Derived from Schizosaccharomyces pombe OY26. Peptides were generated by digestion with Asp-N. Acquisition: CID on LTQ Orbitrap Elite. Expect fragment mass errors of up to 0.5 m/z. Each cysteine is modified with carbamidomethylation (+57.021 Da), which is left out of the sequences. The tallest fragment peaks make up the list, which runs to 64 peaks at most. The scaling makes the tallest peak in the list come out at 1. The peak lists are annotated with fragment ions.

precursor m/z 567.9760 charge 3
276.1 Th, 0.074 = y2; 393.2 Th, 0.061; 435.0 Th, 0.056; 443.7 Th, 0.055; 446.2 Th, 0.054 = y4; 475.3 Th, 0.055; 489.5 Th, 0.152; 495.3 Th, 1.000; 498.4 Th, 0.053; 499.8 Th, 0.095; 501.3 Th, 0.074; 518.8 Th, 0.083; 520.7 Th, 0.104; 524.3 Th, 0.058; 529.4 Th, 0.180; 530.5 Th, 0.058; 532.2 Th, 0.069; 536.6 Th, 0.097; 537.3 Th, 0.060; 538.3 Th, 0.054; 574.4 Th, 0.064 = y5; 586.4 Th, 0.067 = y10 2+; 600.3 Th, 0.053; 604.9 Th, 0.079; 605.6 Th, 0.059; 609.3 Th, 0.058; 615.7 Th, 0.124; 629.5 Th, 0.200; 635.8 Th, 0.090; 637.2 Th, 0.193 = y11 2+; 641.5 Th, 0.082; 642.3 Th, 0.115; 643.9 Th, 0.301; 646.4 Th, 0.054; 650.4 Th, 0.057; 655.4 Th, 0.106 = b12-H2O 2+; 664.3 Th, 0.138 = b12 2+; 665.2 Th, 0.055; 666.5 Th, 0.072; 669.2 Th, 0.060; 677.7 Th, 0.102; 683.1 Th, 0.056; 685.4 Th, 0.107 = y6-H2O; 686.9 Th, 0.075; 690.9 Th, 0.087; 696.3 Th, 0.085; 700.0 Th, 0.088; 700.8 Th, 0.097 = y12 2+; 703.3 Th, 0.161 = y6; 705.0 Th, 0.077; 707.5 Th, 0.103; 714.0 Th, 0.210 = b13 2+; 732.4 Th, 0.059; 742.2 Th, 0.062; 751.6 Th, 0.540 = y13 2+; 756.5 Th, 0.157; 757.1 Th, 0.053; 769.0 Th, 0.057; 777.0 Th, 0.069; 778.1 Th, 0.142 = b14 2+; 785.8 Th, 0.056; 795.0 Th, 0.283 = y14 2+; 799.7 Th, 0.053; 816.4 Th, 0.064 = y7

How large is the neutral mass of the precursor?
1700.906 Da [(m/z − 1.00728) × 3].

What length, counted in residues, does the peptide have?
It contains 15 residues.

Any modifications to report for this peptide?
No, there is none to report.

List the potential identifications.
1. LSTQTRQALEQAVKE (confident, 99%)

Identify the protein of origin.
Monothiol glutaredoxin-5, mitochondrial (grx5, Q9HDW8), residues 21 to 35.